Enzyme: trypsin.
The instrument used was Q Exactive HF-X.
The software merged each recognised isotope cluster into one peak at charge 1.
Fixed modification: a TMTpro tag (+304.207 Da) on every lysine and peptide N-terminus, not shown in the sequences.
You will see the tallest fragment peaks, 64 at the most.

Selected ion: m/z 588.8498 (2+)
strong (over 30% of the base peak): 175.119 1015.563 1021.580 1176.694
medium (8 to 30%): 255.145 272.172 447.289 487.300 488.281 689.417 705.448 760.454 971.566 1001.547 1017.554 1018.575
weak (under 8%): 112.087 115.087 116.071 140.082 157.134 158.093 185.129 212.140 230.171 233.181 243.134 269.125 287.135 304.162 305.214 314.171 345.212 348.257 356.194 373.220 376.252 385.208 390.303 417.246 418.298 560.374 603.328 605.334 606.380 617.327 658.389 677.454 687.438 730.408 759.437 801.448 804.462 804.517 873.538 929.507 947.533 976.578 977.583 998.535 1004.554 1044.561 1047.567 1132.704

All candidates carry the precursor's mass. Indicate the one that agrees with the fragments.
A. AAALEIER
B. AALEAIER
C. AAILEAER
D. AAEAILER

B, sequence AALEAIER. Matched b and y ions by option: 9 for A, 13 for B, 9 for C and 9 for D.

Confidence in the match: 0.99
Assignments: 175.119 [y1+ +R], 304.162 [y2+ +E], 417.246 [y3+ +I], 488.281 [y4+ +A], 617.327 [y5+ +E], 730.408 [y6+ +L], 801.448 [y7+ +A], 376.252 [b1+ +A], 447.289 [b2+ +A], 560.374 [b3+ +L], 689.417 [b4+ +E], 760.454 [b5+ +A], 873.538 [b6+ +I], 158.093 [y1-NH3+], 287.135 [y2-NH3+], 348.257 [a1+], 1176.694 [p+], 314.171 [internal ALE], 385.208 [internal ALEA], 112.087 [Imm-R-NH3], 305.214 [intact tag]